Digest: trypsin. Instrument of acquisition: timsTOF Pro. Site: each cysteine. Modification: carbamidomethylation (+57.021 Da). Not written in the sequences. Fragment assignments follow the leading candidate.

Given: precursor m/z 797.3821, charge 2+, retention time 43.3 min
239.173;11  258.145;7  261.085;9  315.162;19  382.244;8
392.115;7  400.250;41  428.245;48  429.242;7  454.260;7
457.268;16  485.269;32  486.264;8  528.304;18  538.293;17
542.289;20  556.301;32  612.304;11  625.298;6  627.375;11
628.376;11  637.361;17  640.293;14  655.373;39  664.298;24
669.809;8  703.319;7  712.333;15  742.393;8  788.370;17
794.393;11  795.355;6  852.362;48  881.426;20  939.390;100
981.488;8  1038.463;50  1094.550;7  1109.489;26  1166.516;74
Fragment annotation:
ion	m/z
y_5	664.298
y_6	795.355
y_7	852.362
y_8	939.390
y_9	1038.463
y_10	1109.489
y_11	1166.516
y_12^2	640.293
y_14^2	712.333
b_3	258.145
b_4	315.162
b_5	428.245
b_6	485.269
b_7	556.301
b_8	655.373
b_9	742.393
y_4-H2O	486.264
y_14-H2O^2	703.319
b_7-H2O	538.293
b_8-H2O	637.361
a_5	400.250
a_8	627.375
prec-H2O^2	788.370
Top candidate: GLSGIGAVSGMCTLDR
Certainty: 99%
Elemental formula: C64H112N20O23S2
Monoisotopic mass: 1592.7651 Da
Mass error: -9.7 ppm
Explained intensity: 78%
Cleavages seen: 10 of 15